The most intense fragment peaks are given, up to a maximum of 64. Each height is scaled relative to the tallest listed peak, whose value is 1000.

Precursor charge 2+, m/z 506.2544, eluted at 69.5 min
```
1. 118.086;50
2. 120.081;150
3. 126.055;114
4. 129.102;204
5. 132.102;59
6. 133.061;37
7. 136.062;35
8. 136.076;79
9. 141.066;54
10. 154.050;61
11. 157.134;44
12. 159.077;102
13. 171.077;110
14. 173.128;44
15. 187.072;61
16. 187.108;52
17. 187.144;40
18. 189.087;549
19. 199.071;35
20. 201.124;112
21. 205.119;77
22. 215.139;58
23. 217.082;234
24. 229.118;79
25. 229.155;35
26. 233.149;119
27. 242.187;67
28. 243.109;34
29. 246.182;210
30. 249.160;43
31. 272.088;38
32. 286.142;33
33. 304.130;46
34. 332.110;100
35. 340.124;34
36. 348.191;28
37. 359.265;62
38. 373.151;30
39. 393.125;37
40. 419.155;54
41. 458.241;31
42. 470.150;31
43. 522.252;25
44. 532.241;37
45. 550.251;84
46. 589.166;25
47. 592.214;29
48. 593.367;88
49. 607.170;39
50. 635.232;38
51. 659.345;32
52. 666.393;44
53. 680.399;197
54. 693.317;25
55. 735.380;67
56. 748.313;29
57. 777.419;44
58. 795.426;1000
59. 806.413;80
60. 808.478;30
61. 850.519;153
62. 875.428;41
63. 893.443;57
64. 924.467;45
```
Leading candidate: SEDSSFLKV (confident)
PTMs: none | Molecular formula: C44H70N10O17 | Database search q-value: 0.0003 | Protein's organism: Homo sapiens | Neutral mass: 1010.494 Da | Order not shown by the fragments: S5-F6
Peak labels: [(795.426, "y7"), (189.087, "a2"), (217.082, "b2"), (246.182, "y2"), (680.399, "y6"), (120.081, "immonium F"), (332.110, "b3"), (593.367, "y5"), (242.187, "internal LK"), (359.265, "y3"), (118.086, "y1"), (924.467, "y8"), (777.419, "y7-H2O"), (635.232, "b6-H2O"), (229.155, "y2-NH3"), (199.071, "b2-H2O"), (748.313, "b7-H2O"), (348.191, "internal SFL")]

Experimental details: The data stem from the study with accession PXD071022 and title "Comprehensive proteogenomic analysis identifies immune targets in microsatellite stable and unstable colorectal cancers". This sample is of Homo sapiens origin. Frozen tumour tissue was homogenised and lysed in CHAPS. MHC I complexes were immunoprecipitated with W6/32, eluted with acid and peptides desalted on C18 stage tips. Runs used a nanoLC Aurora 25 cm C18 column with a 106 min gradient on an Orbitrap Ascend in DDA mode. Conditions of this sample: material: primary tumor tissue (large intestine); clinical group: mucinous adenocarcinoma; extract: HLA class I peptides (W6/32 immunoprecipitation). No enzymatic digestion preceded the measurement of these peptides. Note that the instrument was Orbitrap Ascend.